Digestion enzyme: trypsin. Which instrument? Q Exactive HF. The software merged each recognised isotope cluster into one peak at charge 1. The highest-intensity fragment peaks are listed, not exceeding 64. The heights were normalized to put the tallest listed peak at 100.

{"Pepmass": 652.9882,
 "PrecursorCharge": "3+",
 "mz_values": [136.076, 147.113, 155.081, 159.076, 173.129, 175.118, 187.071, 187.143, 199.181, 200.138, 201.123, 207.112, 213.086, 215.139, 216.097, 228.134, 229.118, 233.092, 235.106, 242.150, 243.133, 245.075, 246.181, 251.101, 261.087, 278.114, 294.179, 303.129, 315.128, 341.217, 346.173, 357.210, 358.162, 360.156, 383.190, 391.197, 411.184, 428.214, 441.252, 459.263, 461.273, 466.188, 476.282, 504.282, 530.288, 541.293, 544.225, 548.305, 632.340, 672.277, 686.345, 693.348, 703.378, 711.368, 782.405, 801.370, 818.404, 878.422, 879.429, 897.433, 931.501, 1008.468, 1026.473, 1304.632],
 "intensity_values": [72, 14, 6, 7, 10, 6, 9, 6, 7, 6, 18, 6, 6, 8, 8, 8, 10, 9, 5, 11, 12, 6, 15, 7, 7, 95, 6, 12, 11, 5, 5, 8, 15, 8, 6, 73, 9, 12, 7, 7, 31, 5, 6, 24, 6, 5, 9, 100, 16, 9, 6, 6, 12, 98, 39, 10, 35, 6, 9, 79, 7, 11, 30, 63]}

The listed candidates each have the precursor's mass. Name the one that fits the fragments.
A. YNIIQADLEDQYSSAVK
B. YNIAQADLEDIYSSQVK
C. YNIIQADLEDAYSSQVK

Option C, YNIIQADLEDAYSSQVK. b and y ions matched to peaks: 12 for A, 8 for B and 14 for C.

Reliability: very high
Labelled peaks: y5 = 548.305, y6 = 711.368, b2 = 278.114, y8 = 897.433, b3 = 391.197, imm Y = 136.076, y7 = 782.405, b7 = 818.404, y4 = 461.273, y9 = 1026.473, b4 = 504.282, int DL-CO = 201.123, b5 = 632.340, int DLE = 358.162, y2 = 246.181, y1 = 147.113, int LE = 243.133, int SSQ = 303.129, int IQAD = 428.214, b6 = 703.378, int IQ = 242.150, y9-H2O = 1008.468, int QAD = 315.128, int DL = 229.118, int AD = 187.071, int YS-H2O = 233.092, y8-H2O = 879.429, int NI = 228.134, int SQ = 216.097, int LE-CO = 215.139, y3-NH3 = 357.210, int AD-CO = 159.076, b2-NH3 = 261.087, int YS = 251.101, int AY-CO = 207.112, b6-NH3 = 686.345, int NI-CO = 200.138, y7-NH3(2+) = 383.190, int ED = 245.075, int AY = 235.106, int NII = 341.217